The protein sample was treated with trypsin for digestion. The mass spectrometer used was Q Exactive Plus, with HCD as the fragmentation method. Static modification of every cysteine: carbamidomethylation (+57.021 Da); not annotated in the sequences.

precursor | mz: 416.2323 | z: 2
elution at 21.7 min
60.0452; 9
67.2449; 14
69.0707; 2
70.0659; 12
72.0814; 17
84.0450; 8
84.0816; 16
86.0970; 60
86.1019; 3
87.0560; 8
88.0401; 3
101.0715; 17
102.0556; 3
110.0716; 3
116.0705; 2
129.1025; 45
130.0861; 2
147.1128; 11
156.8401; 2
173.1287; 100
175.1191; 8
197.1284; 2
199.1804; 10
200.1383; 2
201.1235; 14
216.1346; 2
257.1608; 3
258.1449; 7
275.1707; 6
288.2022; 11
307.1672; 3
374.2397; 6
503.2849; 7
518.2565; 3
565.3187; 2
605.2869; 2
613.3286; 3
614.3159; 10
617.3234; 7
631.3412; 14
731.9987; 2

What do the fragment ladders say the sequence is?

The neutral mass is 830.450 Da for the 2+ precursor at m/z 416.2323.

In the y series, reading runs from the C-terminus and begins at water plus a proton (19.018):
y1 147.1128: +128.0950 = K
y2 275.1707: +128.0579 = Q
y3 374.2397: +99.0690 = V
y4 503.2849: +129.0452 = E
y5 631.3412: +128.0563 = Q
From: last y ion; to: whole peptide (MH+); difference: 200.12 = perhaps L/I + S, or T + V (order unknown)

That gives (200.12 Da)QEVQK; these steps do not settle the rest.

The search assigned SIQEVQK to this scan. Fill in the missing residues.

Gap 200.12 -> SI (200.116)
The whole peptide comes to 830.450 Da, against 830.450 measured.

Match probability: 99%
Identified fragments:
60.05,a1
72.08,Imm-V
84.05,Imm-E-H2O
84.08,Imm-K-NH3
86.10,Imm-L/I
101.07,Imm-Q
102.06,Imm-E
129.10,y1-H2O
130.09,y1-NH3
147.11,y1
173.13,a2
201.12,b2
257.16,y2-H2O
258.14,y2-NH3
275.17,y2
307.17,y5-H2O²⁺
374.24,y3
503.28,y4
613.33,y5-H2O
614.32,y5-NH3
631.34,y5